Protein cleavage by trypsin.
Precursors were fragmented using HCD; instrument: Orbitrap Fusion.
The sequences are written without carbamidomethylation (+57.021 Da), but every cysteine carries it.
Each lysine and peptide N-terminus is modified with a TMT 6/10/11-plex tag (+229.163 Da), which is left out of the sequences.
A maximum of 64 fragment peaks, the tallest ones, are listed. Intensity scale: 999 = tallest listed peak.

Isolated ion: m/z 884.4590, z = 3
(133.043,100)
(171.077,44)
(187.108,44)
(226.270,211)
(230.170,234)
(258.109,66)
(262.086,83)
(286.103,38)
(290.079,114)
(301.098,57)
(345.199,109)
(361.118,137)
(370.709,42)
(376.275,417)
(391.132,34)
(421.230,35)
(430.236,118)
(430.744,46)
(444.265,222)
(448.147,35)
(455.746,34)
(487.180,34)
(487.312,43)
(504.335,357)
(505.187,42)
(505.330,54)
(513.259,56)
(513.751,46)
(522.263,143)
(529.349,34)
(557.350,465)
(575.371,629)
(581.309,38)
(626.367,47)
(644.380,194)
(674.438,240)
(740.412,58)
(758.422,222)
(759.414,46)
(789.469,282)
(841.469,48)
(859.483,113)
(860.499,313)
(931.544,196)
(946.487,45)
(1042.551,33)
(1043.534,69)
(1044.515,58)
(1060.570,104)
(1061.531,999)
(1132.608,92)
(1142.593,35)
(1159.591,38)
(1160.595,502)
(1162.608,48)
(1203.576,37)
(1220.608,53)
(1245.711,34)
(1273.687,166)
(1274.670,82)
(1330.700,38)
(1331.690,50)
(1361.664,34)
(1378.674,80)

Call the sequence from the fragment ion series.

Precursor (3+) at m/z 884.4590: neutral mass 2650.355 Da.

y ions in order from the C-terminus, measured from water plus a proton (19.018):
y1 376.275: +357.257 = K(+229.16)
y2 504.335: +128.060 = Q
y3 575.371: +71.036 = A
y4 674.438: +99.067 = V
y5 789.469: +115.031 = D
y6 860.499: +71.030 = A
y7 931.544: +71.045 = A
y8 1060.570: +129.026 = E
y9 1220.608: +160.038 = C(+57.02)
y11 1378.674: +158.066 = possibly A + S, or G + T (order not shown)
MH+ exceeds the last y ion by 1272.69, corresponding to a gap (residues unknown)

Reading the b ions from the N-terminus, with a proton (1.007) as the start:
b1 345.199: +344.192 = D with the terminal +229.16
b2 444.265: +99.066 = V
b3 557.350: +113.085 = L/I
b4 644.380: +87.030 = S
b5 758.422: +114.042 = N
b6 859.483: +101.061 = T
b8 1061.531: +202.048 = possibly D + S (order not shown)
b9 1160.595: +99.064 = V
b10 1273.687: +113.092 = L/I
b11 1330.700: +57.013 = G

The complement of y 1220.608 lies 101.06 from b 1330.700: T

Partial sequence: DVLSNT[gap 202.048]VLGTCEAADVAQK. Each L may be isoleucine.

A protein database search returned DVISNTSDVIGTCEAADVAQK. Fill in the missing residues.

Gap 202.048 -> SD (202.059)
Calculated mass 2650.353 Da; observed 2650.355 Da.

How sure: firm
Marked peaks:
- imm C(cam), 133.04
- tag ion, 230.17
- internal AAD, 258.11
- internal TC, 262.09
- internal CE, 290.08
- b1, 345.20
- internal CEA, 361.12
- y1, 376.28
- b2, 444.27
- internal GTCE, 448.15
- y2-NH3, 487.31
- y2, 504.34
- a3, 529.35
- b3, 557.35
- y3, 575.37
- b4-H2O, 626.37
- b4, 644.38
- y4, 674.44
- b5-H2O, 740.41
- b5, 758.42
- y5, 789.47
- b6-H2O, 841.47
- b6, 859.48
- y6, 860.50
- y7, 931.54
- b7, 946.49
- b8-H2O, 1043.53
- b8-NH3, 1044.52
- y8, 1060.57
- b8, 1061.53
- a9, 1132.61
- b9-H2O, 1142.59
- b9, 1160.60
- y9-NH3, 1203.58
- y9, 1220.61
- b10, 1273.69
- b11, 1330.70
- y11-NH3, 1361.66
- y11, 1378.67